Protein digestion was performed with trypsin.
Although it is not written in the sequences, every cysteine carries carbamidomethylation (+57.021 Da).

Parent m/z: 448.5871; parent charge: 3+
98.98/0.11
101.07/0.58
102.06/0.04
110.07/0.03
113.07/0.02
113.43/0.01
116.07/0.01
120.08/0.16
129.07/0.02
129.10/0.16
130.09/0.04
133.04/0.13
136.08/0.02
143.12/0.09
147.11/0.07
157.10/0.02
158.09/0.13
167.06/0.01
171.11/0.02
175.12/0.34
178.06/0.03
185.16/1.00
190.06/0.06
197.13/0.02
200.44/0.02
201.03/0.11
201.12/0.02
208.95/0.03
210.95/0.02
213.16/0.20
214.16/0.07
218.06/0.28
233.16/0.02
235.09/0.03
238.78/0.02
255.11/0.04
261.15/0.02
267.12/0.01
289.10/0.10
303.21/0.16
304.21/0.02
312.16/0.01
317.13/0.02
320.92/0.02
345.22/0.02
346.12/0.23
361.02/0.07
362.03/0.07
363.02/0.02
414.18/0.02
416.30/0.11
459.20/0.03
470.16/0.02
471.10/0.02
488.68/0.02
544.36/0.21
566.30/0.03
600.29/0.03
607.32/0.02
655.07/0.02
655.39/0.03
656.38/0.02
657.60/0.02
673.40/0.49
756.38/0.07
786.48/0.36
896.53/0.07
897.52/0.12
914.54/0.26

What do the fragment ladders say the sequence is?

Precursor (3+) at m/z 448.5871: neutral mass 1342.739 Da.

y ions: C-terminus first, starting mass water plus a proton (19.018):
y1 175.12: +156.10 = R
y2 303.21: +128.09 = K
y3 416.30: +113.09 = L/I
y4 544.36: +128.06 = Q
y5 673.40: +129.04 = E
y6 786.48: +113.08 = L/I
y7 914.54: +128.06 = Q
The gap from the last y ion to the whole peptide (MH+) is 429.21, which corresponds to a gap of unknown composition

Putting the steps together: <429.21>QLEQLKR. This is not a full sequence. Each L may be isoleucine.

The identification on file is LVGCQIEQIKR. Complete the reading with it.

429.21 = LVGC[Carbamidomethyl] (calculated 429.205)
Whole peptide: calculated 1342.739 Da, measured 1342.739.

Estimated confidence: very high
Labelled peaks: 101.07 = imm Q, 102.06 = imm E, 129.10 = VG-CO internal, 133.04 = imm C(cam), 157.10 = VG internal, 158.09 = y1-NH3, 175.12 = y1, 185.16 = a2, 190.06 = GC-CO internal, 213.16 = b2, 218.06 = GC internal, 289.10 = CQ internal, 303.21 = y2, 317.13 = VGC internal, 346.12 = GCQ internal, 416.30 = y3, 459.20 = GCQI internal, 544.36 = y4, 566.30 = y9++, 607.32 = y10-NH3++, 655.39 = y5-H2O, 656.38 = y5-NH3, 673.40 = y5, 786.48 = y6, 896.53 = y7-H2O, 914.54 = y7